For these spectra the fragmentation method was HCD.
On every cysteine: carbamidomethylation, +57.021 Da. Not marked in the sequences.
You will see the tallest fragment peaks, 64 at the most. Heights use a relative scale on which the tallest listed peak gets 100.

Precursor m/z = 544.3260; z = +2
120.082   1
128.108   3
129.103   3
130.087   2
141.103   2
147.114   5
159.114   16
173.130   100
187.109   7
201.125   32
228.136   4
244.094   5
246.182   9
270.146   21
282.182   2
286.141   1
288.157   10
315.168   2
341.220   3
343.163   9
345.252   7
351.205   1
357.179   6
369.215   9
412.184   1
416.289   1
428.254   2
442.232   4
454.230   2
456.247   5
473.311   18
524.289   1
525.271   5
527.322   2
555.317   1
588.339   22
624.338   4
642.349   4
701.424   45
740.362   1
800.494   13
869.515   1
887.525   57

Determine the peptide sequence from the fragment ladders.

Given a precursor m/z of 544.3260 and a charge of 2+, the neutral mass equals 1086.637 Da.

y fragments, read from the C-terminus, starting with one water and one proton (19.018):
y1 147.114: +128.096 = K
y2 246.182: +99.068 = V
y3 345.252: +99.070 = V
y4 416.289: +71.037 = A
y5 473.311: +57.022 = G
y6 588.339: +115.028 = D
y7 701.424: +113.085 = L/I
y8 800.494: +99.070 = V
y9 887.525: +87.031 = S
What is left from the last y ion to MH+: 200.12 = possibly L/I + S, or T + V

Beginning at a proton (1.007), read the b ions from the N-terminus:
b2 201.125: +200.118 = possibly L/I + S, or T + V
b3 288.157: +87.032 = S

So far the sequence reads (200.118 Da)SVLDGAVVK, with masses in place of the unread parts. I and L are not distinguished.

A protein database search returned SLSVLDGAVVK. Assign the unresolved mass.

The gap of 200.118 is SL, calculated 200.116.
The peptide's calculated mass is 1086.628 Da.

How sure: confident
Fragment assignments: 147.114 is y1, 246.182 is y2, 345.252 is y3, 416.289 is y4, 473.311 is y5, 588.339 is y6, 701.424 is y7, 800.494 is y8, 887.525 is y9, 201.125 is b2, 288.157 is b3, 129.103 is y1-H2O, 130.087 is y1-NH3, 869.515 is y9-H2O, 270.146 is b3-H2O, 369.215 is b4-H2O, 173.130 is a2, 159.114 is internal-SV-CO, 187.109 is internal-SV, 228.136 is internal-GAV, 244.094 is internal-DGA, 286.141 is internal-LDG, 343.163 is internal-DGAV, 357.179 is internal-LDGA